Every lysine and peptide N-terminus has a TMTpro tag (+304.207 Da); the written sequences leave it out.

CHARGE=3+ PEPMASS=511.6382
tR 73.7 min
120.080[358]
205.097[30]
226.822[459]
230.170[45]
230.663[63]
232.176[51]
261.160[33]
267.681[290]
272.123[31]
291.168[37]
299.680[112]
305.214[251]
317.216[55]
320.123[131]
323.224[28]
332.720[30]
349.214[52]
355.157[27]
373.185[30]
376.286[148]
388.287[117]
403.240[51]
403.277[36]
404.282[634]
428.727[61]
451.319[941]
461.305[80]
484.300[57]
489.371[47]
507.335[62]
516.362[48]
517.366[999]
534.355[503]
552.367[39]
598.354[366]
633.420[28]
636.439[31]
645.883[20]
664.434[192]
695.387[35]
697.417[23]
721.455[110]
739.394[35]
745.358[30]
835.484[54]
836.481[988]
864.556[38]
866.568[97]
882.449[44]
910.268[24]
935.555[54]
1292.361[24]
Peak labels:
  451.319 y1 +K
  598.354 y2 +M(ox)
  299.680 y2++
  697.417 y3 +V
  349.214 y3++
  404.282 b1 +V
  517.366 b2 +L
  664.434 b3 +F
  721.455 b4 +G
  836.481 b5 +D
  935.555 b6 +V
  534.355 y2-CH4SO
  267.681 y2-CH4SO++
  291.168 y2-NH3++
  633.420 y3-CH4SO
  317.216 y3-CH4SO++
  376.286 a1
  489.371 a2
  636.439 a3
  205.097 internal FG
  261.160 internal LF
  272.123 internal GDV
  320.123 internal FGD
  120.080 immonium F
  305.214 cleaved tag
ID: VLFGDVM(ox)K, probability 99%
Modified residues: oxidation on M7 | Mass error: -0.1 ppm | Explained intensity: 79% | Neutral mass: 1531.893 Da

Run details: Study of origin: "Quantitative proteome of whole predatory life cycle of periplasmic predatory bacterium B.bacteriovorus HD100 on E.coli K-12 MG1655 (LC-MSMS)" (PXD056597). The biological material was derived from Bdellovibrio bacteriovorus HD100. Sample details: strain: HD100 and K-12 MG1655; material: cell pellet; genotype: wild type; medium: Ca/HEPES buffer. The protease here was trypsin. The spectra were recorded on Orbitrap Fusion Lumos.